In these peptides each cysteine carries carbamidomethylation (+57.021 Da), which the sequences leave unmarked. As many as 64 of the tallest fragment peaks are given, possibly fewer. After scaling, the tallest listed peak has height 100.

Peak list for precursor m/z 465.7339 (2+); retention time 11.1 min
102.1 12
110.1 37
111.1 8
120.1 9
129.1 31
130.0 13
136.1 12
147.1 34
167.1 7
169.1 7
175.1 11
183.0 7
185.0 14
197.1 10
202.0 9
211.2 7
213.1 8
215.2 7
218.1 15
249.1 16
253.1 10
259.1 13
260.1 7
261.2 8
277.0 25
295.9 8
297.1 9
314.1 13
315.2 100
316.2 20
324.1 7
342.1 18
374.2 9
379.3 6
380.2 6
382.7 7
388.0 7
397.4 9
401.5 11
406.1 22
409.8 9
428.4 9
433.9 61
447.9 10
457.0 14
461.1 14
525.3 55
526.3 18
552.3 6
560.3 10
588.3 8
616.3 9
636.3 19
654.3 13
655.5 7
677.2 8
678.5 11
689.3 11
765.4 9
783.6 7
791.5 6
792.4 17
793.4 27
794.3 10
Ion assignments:
* 147.1 = y1
* 218.1 = y2
* 315.2 = y3
* 525.3 = y5
* 654.3 = y6
* 277.0 = b2
* 406.1 = b3
* 616.3 = b5
* 129.1 = y1-H2O
* 297.1 = y3-H2O
* 636.3 = y6-H2O
* 765.4 = y7-H2O
* 259.1 = b2-H2O
* 388.0 = b3-H2O
* 249.1 = a2
* 588.3 = a5
* 457.0 = parent-H2O++
* 526.3 = y5 M+1
* 655.5 = y6 M+1
Top hit: M(+15.99)EEPLPAK (prob. 99%)
Mods: oxidation on M1 | Theoretical neutral mass: 929.4528 Da | Error: +0.5 ppm | Cleavages seen: 5 of 7 | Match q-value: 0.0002 | Taxon: Homo sapiens | Order taken from the database: M1-E2, P4-L5

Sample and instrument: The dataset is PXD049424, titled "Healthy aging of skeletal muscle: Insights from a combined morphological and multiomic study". Source species: Homo sapiens. Sample conditions: material: skeletal muscle biopsy; clinical group: healthy (no neuromuscular disorder); extract: whole tissue protein lysate, tryptic digest. Protease for the digest: trypsin. The mass spectrometer used was Orbitrap Fusion Lumos, with HCD as the fragmentation method. Fragment tolerance: 0.5 m/z.